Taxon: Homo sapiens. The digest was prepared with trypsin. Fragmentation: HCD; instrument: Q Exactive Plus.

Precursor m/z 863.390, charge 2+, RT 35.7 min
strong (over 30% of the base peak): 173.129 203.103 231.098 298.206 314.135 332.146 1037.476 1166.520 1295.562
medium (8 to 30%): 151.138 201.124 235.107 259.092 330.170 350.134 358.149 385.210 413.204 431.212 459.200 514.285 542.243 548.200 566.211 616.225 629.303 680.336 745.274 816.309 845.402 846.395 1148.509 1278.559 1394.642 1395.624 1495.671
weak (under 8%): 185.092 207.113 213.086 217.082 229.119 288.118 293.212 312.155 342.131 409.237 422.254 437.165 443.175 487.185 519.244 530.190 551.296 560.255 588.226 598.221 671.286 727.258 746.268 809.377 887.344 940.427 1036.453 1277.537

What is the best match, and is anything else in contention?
{"TETVEEPMEEEEAAK(+4.03)": 0.99}

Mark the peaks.
151.138 = y1, 293.212 = y3, 422.254 = y4, 551.296 = y5, 680.336 = y6, 809.377 = y7, 940.427 = y8, 1037.476 = y9, 519.244 = y9 2+, 1166.520 = y10, 1295.562 = y11, 1394.642 = y12, 1495.671 = y13, 231.098 = b2, 332.146 = b3, 431.212 = b4, 560.255 = b5, 1148.509 = y10-H2O, 1277.537 = y11-H2O, 213.086 = b2-H2O, 314.135 = b3-H2O, 413.204 = b4-H2O, 542.243 = b5-H2O, 671.286 = b6-H2O, 203.103 = a2, 173.129 = internal TV-CO, 201.124 = internal TV, 229.119 = internal VE, 259.092 = internal EE, 487.185 = internal EEPM, 616.225 = internal PMEEE, 745.274 = internal PMEEEE

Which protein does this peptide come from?
Endoplasmin (HSP90B1, P14625), residues 286 to 300.

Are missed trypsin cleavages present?
None were missed.